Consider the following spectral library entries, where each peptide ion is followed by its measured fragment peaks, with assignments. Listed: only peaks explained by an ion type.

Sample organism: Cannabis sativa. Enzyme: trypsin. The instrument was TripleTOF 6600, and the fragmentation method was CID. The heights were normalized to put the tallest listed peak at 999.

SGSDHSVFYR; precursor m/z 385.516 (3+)
<peaks>
110.073 | 261 "immonium H"
117.065 | 116 "a2"
136.077 | 73 "immonium Y"
145.063 | 276 "b2"
175.121 | 203 "y1"
243.131 | 87 "y3 2+"
338.182 | 145 "y2"
340.123 | 102 "internal SDH"
379.507 | 305 "parent-H2O 3+"
404.707 | 189 "y6 2+"
485.250 | 412 "y3"
496.731 | 145 "y8-H2O 2+"
497.225 | 102 "y8-NH3 2+"
505.743 | 666 "y8 2+"
525.245 | 131 "y9-H2O 2+"
534.251 | 999 "y9 2+"
534.762 | 218 "y9 2+ iso1"
584.312 | 189 "y4"
670.289 | 73 "b7"
671.351 | 566 "y5"
</peaks>
ID confidence: 99%

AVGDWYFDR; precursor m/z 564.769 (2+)
<peaks>
120.083 | 138 "immonium F"
136.077 | 79 "immonium Y"
143.117 | 677 "a2"
159.092 | 197 "immonium W"
171.111 | 158 "b2"
175.119 | 158 "y1"
228.137 | 138 "b3"
437.204 | 99 "y3"
600.280 | 197 "y4"
786.352 | 632 "y5"
901.405 | 79 "y6"
958.412 | 999 "y7"
959.431 | 138 "y7 iso1"
</peaks>
ID confidence: 90%